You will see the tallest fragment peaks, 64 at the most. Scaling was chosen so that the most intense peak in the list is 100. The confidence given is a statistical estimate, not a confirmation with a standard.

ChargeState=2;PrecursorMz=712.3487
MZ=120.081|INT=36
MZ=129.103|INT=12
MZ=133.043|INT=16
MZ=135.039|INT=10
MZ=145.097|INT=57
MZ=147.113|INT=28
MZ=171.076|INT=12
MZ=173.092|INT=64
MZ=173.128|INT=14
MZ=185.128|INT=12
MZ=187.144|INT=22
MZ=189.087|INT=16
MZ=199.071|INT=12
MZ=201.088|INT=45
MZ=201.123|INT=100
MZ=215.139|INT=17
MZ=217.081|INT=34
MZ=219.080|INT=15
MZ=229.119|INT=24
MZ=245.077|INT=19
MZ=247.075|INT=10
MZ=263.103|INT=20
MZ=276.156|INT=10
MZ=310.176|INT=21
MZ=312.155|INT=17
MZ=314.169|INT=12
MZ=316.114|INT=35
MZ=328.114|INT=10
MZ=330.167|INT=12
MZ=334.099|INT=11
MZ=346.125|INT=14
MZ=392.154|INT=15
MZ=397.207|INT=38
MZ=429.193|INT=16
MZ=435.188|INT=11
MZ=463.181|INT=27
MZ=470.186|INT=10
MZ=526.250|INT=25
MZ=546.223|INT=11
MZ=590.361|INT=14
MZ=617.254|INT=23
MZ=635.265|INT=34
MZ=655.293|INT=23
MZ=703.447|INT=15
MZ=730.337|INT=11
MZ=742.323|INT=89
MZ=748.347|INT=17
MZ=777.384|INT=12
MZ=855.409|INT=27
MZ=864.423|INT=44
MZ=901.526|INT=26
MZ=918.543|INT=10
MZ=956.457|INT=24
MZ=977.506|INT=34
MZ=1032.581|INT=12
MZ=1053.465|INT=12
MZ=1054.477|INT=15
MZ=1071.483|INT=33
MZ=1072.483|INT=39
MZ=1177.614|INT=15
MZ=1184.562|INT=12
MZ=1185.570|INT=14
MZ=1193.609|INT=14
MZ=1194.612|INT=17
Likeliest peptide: DMSLLSC(cam)LESLR
Probability: 0.90
Alternative assignments: nothing close
Modified residues: carbamidomethylation on C7
Monoisotopic mass: 1422.6847 Da
Backbone bonds with an ion: 4 of 11
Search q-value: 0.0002
Stretches of unproven order: D1-M2, S3-L4, C7-R12
Fragment annotation: imm. C(cam) 133.043 | a2 219.080 | b2 247.075 | y6 777.384 | y7 864.423 | y8 977.506 | y10 1177.614

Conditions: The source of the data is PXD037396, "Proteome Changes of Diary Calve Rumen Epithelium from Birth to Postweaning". Sample from Bos taurus. Sample conditions: strain: Holstein; material: rumen epithelium. Enzyme used for proteolysis: trypsin. Fragmentation by HCD; spectra measured on Q Exactive HF.